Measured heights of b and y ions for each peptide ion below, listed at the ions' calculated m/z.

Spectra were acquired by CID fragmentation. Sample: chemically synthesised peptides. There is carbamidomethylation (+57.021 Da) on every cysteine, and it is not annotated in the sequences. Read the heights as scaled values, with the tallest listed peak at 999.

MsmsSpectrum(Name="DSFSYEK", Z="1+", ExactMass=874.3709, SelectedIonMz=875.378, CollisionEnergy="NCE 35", mz=[276.155, 350.135, 437.167, 439.219, 526.251, 600.230, 673.319, 729.273, 760.351], intensity=[50, 20, 80, 250, 250, 70, 240, 180, 999], ion=["y2", "b3", "b4", "y3", "y4", "b5", "y5", "b6", "y6"])

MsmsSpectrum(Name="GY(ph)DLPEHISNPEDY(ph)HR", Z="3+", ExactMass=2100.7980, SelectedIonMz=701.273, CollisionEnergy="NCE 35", mz=[301.058, 312.178, 335.621, 416.085, 446.665, 448.669, 503.208, 505.690, 529.169, 546.724, 549.206, 555.208, 603.745, 605.748, 626.222, 652.271, 670.234, 674.278, 716.793, 738.799, 755.265, 774.306, 787.325, 799.277, 843.867, 892.324, 895.821, 896.330, 901.381, 964.350, 1005.408, 1010.373, 1092.440, 1097.405, 1206.483, 1210.489], intensity=[80, 20, 10, 659, 40, 370, 50, 100, 90, 50, 110, 150, 60, 40, 120, 120, 230, 220, 30, 130, 20, 40, 999, 30, 240, 50, 10, 230, 130, 40, 40, 40, 30, 40, 140, 20], ion=["b2", "y2", "y4++", "b3", "b7++", "y6++", "b8++", "y7++", "b4", "b9++", "y8++", "y3", "b10++", "y9++", "b5", "b11++", "y4", "y10++", "b12++", "y11++", "b6", "b13++", "y12++", "y5", "y13++", "b7", "b14++", "y6", "y14++", "b15++", "b8", "y7", "b9", "y8", "b10", "y9"])

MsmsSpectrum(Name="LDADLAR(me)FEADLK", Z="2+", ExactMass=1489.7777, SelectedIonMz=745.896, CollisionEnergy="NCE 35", mz=[229.118, 260.197, 300.155, 375.224, 415.182, 446.261, 523.269, 528.266, 538.809, 558.788, 575.304, 596.322, 599.304, 616.301, 631.841, 672.843, 689.354, 722.372, 769.420, 892.489, 916.489, 963.526, 1045.531, 1076.610, 1116.568, 1231.595, 1344.679], intensity=[10, 270, 10, 20, 30, 70, 10, 20, 240, 20, 10, 20, 20, 50, 729, 10, 60, 40, 30, 20, 20, 30, 150, 40, 80, 999, 190], ion=["b2", "y2", "b3", "y3", "b4", "y4", "b9++", "b5", "y9++", "b10++", "y5", "y10++", "b6", "b11++", "y11++", "b12++", "y12++", "y6", "b7", "y7", "b8", "y8", "b9", "y9", "b10", "b11", "b12"])

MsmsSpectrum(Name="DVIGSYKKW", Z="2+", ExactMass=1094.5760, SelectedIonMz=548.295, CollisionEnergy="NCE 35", mz=[205.097, 215.103, 328.187, 333.192, 356.195, 385.208, 441.248, 446.250, 461.287, 472.240, 490.782, 624.350, 635.304, 711.382, 763.398, 768.404, 881.488, 891.493], intensity=[90, 190, 50, 100, 20, 90, 999, 10, 30, 30, 230, 70, 20, 100, 20, 609, 220, 240], ion=["y1", "b2", "b3", "y2", "y5++", "b4", "y7++", "b8++", "y3", "b5", "y8++", "y4", "b6", "y5", "b7", "y6", "y7", "b8"])

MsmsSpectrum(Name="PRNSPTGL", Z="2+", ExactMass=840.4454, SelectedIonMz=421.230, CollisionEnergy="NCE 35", mz=[132.102, 189.123, 254.161, 276.648, 290.171, 327.172, 355.683, 368.204, 372.704, 387.224, 455.236, 474.256, 552.289, 588.299, 653.337, 710.358, 744.400], intensity=[133, 500, 133, 100, 100, 616, 733, 117, 133, 400, 450, 50, 67, 50, 999, 483, 33], ion=["y1", "y2", "b2", "b5++", "y3", "b6++", "b7++", "b3", "y7++", "y4", "b4", "y5", "b5", "y6", "b6", "b7", "y7"])

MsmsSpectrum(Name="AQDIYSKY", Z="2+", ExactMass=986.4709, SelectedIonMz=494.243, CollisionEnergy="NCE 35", mz=[182.081, 200.103, 280.639, 310.176, 315.130, 394.695, 397.208, 403.706, 428.214, 458.724, 560.271, 591.277, 673.356, 678.309, 788.383, 806.404], intensity=[140, 240, 20, 80, 180, 30, 160, 30, 230, 100, 450, 130, 210, 90, 999, 330], ion=["y1", "b2", "y4++", "y2", "b3", "y6++", "y3", "b7++", "b4", "y7++", "y4", "b5", "y5", "b6", "y6", "b7"])

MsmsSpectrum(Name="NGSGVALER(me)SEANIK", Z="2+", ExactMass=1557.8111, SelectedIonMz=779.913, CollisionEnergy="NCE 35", mz=[259.104, 260.197, 316.125, 374.240, 415.194, 416.238, 445.277, 449.741, 480.759, 486.231, 537.301, 557.778, 572.820, 574.320, 593.297, 599.315, 622.354, 650.865, 661.352, 694.381, 706.860, 722.891, 728.357, 831.468, 898.474, 960.511, 985.506, 1073.595, 1114.549, 1144.632, 1185.586, 1243.700, 1299.629, 1300.722, 1387.754, 1412.713], intensity=[40, 120, 50, 150, 110, 50, 549, 50, 20, 50, 40, 90, 250, 100, 190, 120, 120, 689, 190, 430, 440, 440, 160, 509, 260, 290, 160, 370, 999, 589, 529, 50, 679, 390, 30, 669], ion=["b3", "y2", "b4", "y3", "b5", "y7++", "y4", "b9++", "y8++", "b6", "y9++", "b11++", "y10++", "y5", "b12++", "b7", "y11++", "y12++", "y6", "y13++", "b14++", "y14++", "b8", "y7", "b9", "y8", "b10", "y9", "b11", "y10", "b12", "y11", "b13", "y12", "y13", "b14"])